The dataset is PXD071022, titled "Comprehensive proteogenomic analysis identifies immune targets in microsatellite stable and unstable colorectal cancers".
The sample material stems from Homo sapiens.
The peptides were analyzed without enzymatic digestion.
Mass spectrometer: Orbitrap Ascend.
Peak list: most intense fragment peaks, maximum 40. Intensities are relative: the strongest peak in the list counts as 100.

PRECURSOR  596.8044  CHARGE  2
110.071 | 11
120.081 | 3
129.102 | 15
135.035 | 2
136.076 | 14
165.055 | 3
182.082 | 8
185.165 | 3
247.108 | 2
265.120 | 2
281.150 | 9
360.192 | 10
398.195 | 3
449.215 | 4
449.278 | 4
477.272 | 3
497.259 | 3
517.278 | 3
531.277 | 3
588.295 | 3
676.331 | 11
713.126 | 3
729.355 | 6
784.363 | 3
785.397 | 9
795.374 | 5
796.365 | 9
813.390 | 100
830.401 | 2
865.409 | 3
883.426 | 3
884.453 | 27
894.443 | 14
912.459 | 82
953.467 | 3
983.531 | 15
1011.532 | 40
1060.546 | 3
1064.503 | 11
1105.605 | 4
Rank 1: KSFTPDHVVY, 99%
Mods: none | Chemical formula: C56H81N13O16 | Calculated mass: 1191.5924 Da | Intensity explained: 79% | Backbone bonds with an ion: 7 of 9 | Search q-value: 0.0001 | Species: Homo sapiens | Stretches of unproven order: S2-F3, P5-D6
Fragment assignments: 110.07 is imm H, 120.08 is imm F, 136.08 is imm Y, 182.08 is y1, 281.15 is y2, 398.20 is b7-H2O^2+, 449.22 is PDHV internal, 497.26 is b9-H2O^2+, 517.28 is y4, 588.30 is prec-NH3^2+, 676.33 is b6, 729.36 is y6, 785.40 is a7, 795.37 is b7-H2O, 796.37 is b7-NH3, 813.39 is b7, 830.40 is y7, 894.44 is b8-H2O, 912.46 is b8, 983.53 is a9, 1011.53 is b9, 1064.50 is y9